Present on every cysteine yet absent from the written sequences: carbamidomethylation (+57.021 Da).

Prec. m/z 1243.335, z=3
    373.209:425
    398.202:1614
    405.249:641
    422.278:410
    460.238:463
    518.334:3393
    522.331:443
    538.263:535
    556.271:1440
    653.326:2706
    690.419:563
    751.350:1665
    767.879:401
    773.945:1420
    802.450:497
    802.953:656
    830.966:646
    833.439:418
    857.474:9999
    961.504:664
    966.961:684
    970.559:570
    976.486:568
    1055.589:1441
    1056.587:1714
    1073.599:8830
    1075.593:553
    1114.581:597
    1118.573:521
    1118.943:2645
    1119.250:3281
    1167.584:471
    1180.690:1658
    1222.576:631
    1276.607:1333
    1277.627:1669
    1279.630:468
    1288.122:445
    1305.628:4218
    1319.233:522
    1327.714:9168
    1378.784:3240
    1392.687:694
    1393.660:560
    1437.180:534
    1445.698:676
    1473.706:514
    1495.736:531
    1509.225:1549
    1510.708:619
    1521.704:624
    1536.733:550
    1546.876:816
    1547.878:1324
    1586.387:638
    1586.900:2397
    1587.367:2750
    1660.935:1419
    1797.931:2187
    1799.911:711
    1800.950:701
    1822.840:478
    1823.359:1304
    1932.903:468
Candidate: ASPATQPPPLLPPSATGPDATVGGPAPTPLLPPSATASVK at M+1
Reliability: high
Monoisotopic mass: 3725.9880 Da
Explained intensity: 59%
Bonds covered: 10 of 39
From protein: KH domain-containing, RNA-binding, signal transduction-associated protein 1 (KHDRBS1, Q07666)
Species: Homo sapiens
Measured neutral mass: 3726.983 Da (M+1 peak)
Order not fixed by the main ion series: A1-Q6, P8-L11, P12-V22, P25-A26, P27-T28, P29-L30, P32-K40
Peak assignments: int(PATQ) (398.20) | int(PPPL) (405.25) | int(PPPLL) (518.33) | int(PTPLL) (522.33) | b6-18 (538.26) | b6 (556.27) | b7 (653.33) | y16^2 (773.95) | y17^2 (802.45) | y17^2 isotope (802.95) | y18^2 (830.97) | y9 (857.47) | y10 (970.56) | b11-18 (1055.59) | b11-17 (1056.59) | b11 (1073.60) | y12 (1180.69) | y29^2 (1327.71) | y14 (1378.78) | y16 (1546.88) | y16 isotope (1547.88) | y34^2 (1586.39) | y17-17 (1586.90) | y18 (1660.94)

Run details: The sample was prepared from Homo sapiens. Experimental condition: strain: U2OS; treatment: untreated; time: 0 h; extract: His10-SUMO-2 conjugate purification (denaturing). Protease: trypsin. Fragmentation was carried out by HCD.